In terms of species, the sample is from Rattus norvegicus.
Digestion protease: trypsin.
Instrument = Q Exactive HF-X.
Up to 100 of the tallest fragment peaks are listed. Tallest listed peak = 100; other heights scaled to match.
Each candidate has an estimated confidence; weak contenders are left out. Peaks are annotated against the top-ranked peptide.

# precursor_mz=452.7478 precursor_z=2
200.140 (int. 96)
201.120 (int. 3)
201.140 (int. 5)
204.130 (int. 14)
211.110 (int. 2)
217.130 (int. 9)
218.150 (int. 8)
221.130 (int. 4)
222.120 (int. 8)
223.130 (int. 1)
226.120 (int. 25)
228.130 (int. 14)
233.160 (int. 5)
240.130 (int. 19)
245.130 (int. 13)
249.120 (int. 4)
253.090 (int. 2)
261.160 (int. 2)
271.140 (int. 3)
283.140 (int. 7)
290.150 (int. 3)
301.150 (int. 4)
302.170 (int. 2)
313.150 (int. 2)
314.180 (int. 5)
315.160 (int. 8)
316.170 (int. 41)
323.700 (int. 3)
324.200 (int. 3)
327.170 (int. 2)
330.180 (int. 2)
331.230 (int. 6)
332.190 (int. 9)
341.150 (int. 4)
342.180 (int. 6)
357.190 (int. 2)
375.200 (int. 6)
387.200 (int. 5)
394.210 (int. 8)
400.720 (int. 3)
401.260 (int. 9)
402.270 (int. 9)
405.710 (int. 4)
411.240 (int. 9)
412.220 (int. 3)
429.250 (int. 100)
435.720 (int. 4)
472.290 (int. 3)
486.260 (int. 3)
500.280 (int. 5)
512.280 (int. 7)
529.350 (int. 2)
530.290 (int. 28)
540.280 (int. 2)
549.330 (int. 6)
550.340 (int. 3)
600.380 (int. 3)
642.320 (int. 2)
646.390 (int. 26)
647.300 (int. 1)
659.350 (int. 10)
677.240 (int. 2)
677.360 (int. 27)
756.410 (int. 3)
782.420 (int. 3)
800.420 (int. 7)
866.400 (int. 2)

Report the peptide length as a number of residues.
A total of 8 residues.

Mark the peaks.
a2 200.140
y2 204.130
b2-NH3 211.110
b2 228.130
internal FT 249.120
internal LF 261.160
internal PQG 283.140
y3-H2O 314.180
y3-NH3 315.160
y6-H2O 2+ 330.180
y3 332.190
b3-H2O 357.190
b3 375.200
y4-NH3 412.220
y4 429.250
y5-H2O 512.280
y5 530.290
y6-H2O 659.350
y6 677.360

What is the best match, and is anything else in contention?
1. NLFTPQGK [confident]

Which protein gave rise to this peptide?
Mitochondrial carnitine/acylcarnitine carrier protein (Slc25a20, P97521), residues 195 to 202.

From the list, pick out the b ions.
b2 and b3.

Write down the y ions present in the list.
y2, y3, y4, y5 and y6.

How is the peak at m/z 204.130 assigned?
Ion y2 is the peak at m/z 204.130: the last 2 residues (GK), charge 1+.